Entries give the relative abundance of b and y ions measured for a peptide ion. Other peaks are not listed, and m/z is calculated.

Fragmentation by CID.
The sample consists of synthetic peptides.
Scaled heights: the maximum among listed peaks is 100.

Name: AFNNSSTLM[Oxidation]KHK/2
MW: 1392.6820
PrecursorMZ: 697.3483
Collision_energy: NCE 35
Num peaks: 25
219.113 13 b2
284.172 44 y2
333.156 11 b3
412.267 21 y3
430.737 5 y7 2+
447.199 17 b4
531.274 26 y9 2+
534.231 25 b5
555.766 2 b10 2+
559.302 30 y4
588.296 100 y10 2+
621.263 7 b6
624.296 27 b11 2+
661.830 31 y11 2+
672.386 33 y5
722.310 4 b7
773.434 44 y6
835.394 13 b8
860.466 56 y7
947.498 48 y8
982.430 15 b9
1061.541 32 y9
1110.525 56 b10
1175.584 29 y10
1247.584 8 b11

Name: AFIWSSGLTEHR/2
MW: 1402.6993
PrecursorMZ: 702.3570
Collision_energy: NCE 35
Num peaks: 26
219.113 11 b2
312.178 16 y2
332.197 13 b3
400.206 2 y7 2+
441.220 12 y3
443.723 3 y8 2+
518.276 20 b4
536.762 56 y9 2+
542.268 35 y4
593.304 63 y10 2+
605.308 8 b5
615.301 1 b11 2+
655.352 17 y5
666.838 8 y11 2+
692.340 4 b6
712.374 33 y6
749.362 4 b7
799.406 64 y7
862.446 9 b8
886.438 100 y8
963.493 5 b9
1072.517 76 y9
1092.536 3 b10
1185.601 8 y10
1229.595 10 b11
1332.670 1 y11

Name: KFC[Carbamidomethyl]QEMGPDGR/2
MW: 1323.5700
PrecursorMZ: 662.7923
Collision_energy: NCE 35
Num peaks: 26
232.140 59 y2
251.124 3 y5 2+
276.171 5 b2
347.155 5 b5 2+
347.167 5 y3
381.166 1 y7 2+
436.201 5 b3
441.186 1 b7 2+
444.220 17 y4
445.195 3 y8 2+
501.242 35 y5
525.211 6 y9 2+
547.226 19 b9 2+
564.260 4 b4
598.745 36 y10 2+
632.282 51 y6
693.302 13 b5
761.325 18 y7
824.343 17 b6
881.364 8 b7
889.383 17 y8
978.417 7 b8
1049.414 42 y9
1093.444 100 b9
1150.466 3 b10
1196.482 51 y10

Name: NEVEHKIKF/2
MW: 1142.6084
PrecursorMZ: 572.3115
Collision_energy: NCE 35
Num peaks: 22
166.086 1 y1
244.093 17 b2
294.181 20 y2
305.135 1 b5 2+
336.713 3 y5 2+
343.161 15 b3
369.182 1 b6 2+
401.235 3 y6 2+
407.265 7 y3
425.725 5 b7 2+
450.769 21 y7 2+
472.204 12 b4
489.772 100 b8 2+
515.290 11 y8 2+
535.360 18 y4
609.263 12 b5
672.419 23 y5
737.358 19 b6
801.462 25 y6
850.442 44 b7
900.530 20 y7
978.537 3 b8

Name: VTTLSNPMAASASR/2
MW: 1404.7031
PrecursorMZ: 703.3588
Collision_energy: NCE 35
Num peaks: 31
201.123 1 b2
262.151 3 y2
302.171 3 b3
333.188 5 y3
347.171 1 y7 2+
395.697 1 y8 2+
415.255 6 b4
420.220 25 y4
452.719 1 y9 2+
491.257 14 y5
496.235 1 y10 2+
502.287 5 b5
552.777 2 y11 2+
562.294 12 y6
603.301 38 y12 2+
616.330 23 b6
653.825 5 y13 2+
693.335 8 y7
713.383 1 b7
790.388 100 y8
844.423 2 b8
904.431 34 y9
915.460 4 b9
986.498 9 b10
991.463 50 y10
1073.530 2 b11
1104.547 8 y11
1144.567 1 b12
1205.594 8 y12
1231.599 1 b13
1306.642 1 y13

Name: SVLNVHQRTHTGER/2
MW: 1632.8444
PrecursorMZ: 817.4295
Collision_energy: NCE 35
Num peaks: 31
300.192 3 b3
304.162 2 y2
361.183 12 y3
414.235 13 b4
462.231 22 y4
492.752 5 y8 2+
513.303 12 b5
518.288 1 b9 2+
561.282 15 y9 2+
586.818 5 b10 2+
599.290 35 y5
610.816 22 y10 2+
650.362 31 b6
667.837 11 y11 2+
700.337 64 y6
724.379 13 y12 2+
730.374 47 b13 2+
773.914 15 y13 2+
778.421 100 b7
856.438 6 y7
934.522 35 b8
984.497 14 y8
1035.569 17 b9
1121.556 5 y9
1172.628 28 b10
1220.624 1 y10
1273.676 6 b11
1330.698 9 b12
1334.667 1 y11
1447.751 1 y12
1459.740 94 b13

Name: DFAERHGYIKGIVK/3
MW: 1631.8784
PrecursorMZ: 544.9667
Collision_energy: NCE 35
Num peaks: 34
180.136 1 y3 2+
246.181 3 y2
263.103 7 b2
272.694 1 y5 2+
310.145 1 b5 2+
329.237 1 y6 2+
334.140 2 b3
359.265 1 y3
378.675 5 b6 2+
407.186 9 b7 2+
410.768 2 y7 2+
416.287 9 y4
439.279 9 y8 2+
463.182 8 b4
488.717 17 b8 2+
544.382 1 y5
585.859 20 y10 2+
609.307 6 b10 2+
619.283 5 b5
637.817 7 b11 2+
650.380 18 y11 2+
657.466 10 y6
685.899 100 y12 2+
743.894 40 b13 2+
756.342 8 b6
759.433 2 y13 2+
813.364 3 b7
820.529 3 y7
877.551 4 y8
976.427 2 b8
1014.609 1 y9
1089.511 5 b9
1170.711 1 y10
1217.606 1 b10

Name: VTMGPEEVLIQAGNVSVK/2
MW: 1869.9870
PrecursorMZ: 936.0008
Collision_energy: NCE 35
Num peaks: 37
332.164 1 b3
333.213 18 y3
389.185 1 b4
432.282 9 y4
514.809 1 y10 2+
546.325 11 y5
564.343 1 y11 2+
603.346 47 y6
615.281 3 b6
628.864 1 y12 2+
674.383 58 y7
693.385 1 y13 2+
741.912 18 y14 2+
744.323 9 b7
770.422 12 y15 2+
802.442 100 y8
835.943 53 y16 2+
843.392 27 b8
886.467 6 y17 2+
915.526 67 y9
956.476 17 b9
1028.610 75 y10
1069.560 43 b10
1127.678 27 y11
1197.618 23 b11
1256.721 14 y12
1268.656 25 b12
1325.677 11 b13
1385.763 1 y13
1439.720 12 b14
1482.816 14 y14
1538.788 42 b15
1539.838 19 y15
1625.820 6 b16
1670.878 1 y16
1724.889 7 b17
1771.926 1 y17

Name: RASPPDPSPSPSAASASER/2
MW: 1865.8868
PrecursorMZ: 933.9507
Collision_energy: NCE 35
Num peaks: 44
304.162 1 y2
315.178 1 b3
391.194 1 y3
412.230 1 b4
438.215 1 y9 2+
462.231 1 y4
481.731 1 y10 2+
509.283 1 b5
545.270 1 b11 2+
549.263 1 y5
620.300 1 y6
624.304 79 b13 2+
624.310 79 b6
659.823 1 b14 2+
679.813 1 y14 2+
691.337 1 y7
703.339 1 b15 2+
721.363 1 b7
728.339 1 y15 2+
776.866 1 y16 2+
778.369 1 y8
782.374 1 b17 2+
808.395 1 b8
820.382 1 y17 2+
855.900 1 y18 2+
875.422 1 y9
905.448 1 b9
962.454 1 y10
992.480 1 b10
1059.506 1 y11
1089.532 1 b11
1146.539 1 y12
1176.564 1 b12
1243.591 100 y13
1247.601 1 b13
1318.639 1 b14
1405.671 1 b15
1455.671 1 y15
1476.708 1 b16
1552.724 1 y16
1563.740 1 b17
1639.756 1 y17
1692.782 1 b18
1710.793 1 y18

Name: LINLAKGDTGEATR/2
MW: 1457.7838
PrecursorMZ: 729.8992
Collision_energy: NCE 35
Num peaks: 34
227.175 3 b2
276.167 1 y2
341.218 23 b3
347.204 6 y3
375.175 1 y7 2+
413.245 3 b8 2+
454.302 8 b4
467.733 4 y9 2+
476.246 2 y4
492.280 2 b10 2+
503.252 4 y10 2+
525.340 13 b5
533.268 5 y5
559.794 6 y11 2+
592.320 1 b12 2+
616.815 51 y12 2+
634.315 51 y6
642.843 1 b13 2+
653.434 3 b6
673.357 9 y13 2+
710.456 5 b7
749.342 10 y7
806.364 100 y8
825.483 23 b8
926.531 2 b9
934.459 60 y9
983.552 1 b10
1005.496 47 y10
1112.595 4 b11
1118.580 9 y11
1183.632 1 b12
1232.623 8 y12
1284.679 2 b13
1345.707 1 y13

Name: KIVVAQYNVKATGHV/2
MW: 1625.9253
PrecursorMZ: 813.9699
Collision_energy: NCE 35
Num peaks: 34
255.145 5 y2
312.167 8 y3
341.255 8 b3
356.211 3 y7 2+
413.214 10 y4
413.233 10 y8 2+
440.323 12 b4
484.251 54 y5
508.300 10 b9 2+
511.360 24 b5
594.312 17 y11 2+
612.346 41 y6
639.419 21 b6
643.846 9 y12 2+
658.390 3 b12 2+
686.901 3 b13 2+
693.380 45 y13 2+
711.415 9 y7
749.922 25 y14 2+
755.430 100 b14 2+
802.482 10 b7
825.458 21 y8
916.525 7 b8
988.521 40 y9
1015.594 19 b9
1116.580 30 y10
1143.688 18 b10
1187.617 55 y11
1214.726 11 b11
1286.685 22 y12
1315.773 10 b12
1372.795 4 b13
1385.754 5 y13
1498.838 1 y14

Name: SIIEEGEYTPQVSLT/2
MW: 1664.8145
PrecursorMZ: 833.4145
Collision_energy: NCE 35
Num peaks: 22
314.207 4 b3
320.182 5 y3
419.250 4 y4
443.250 6 b4
547.309 3 y5
572.293 12 b5
629.314 4 b6
644.361 100 y6
745.409 85 y7
758.357 42 b7
908.472 27 y8
921.420 81 b8
1022.468 95 b9
1037.515 5 y9
1094.536 22 y10
1119.520 1 b10
1223.579 18 y11
1247.579 9 b11
1346.647 41 b12
1352.622 17 y12
1433.679 10 b13
1546.764 1 b14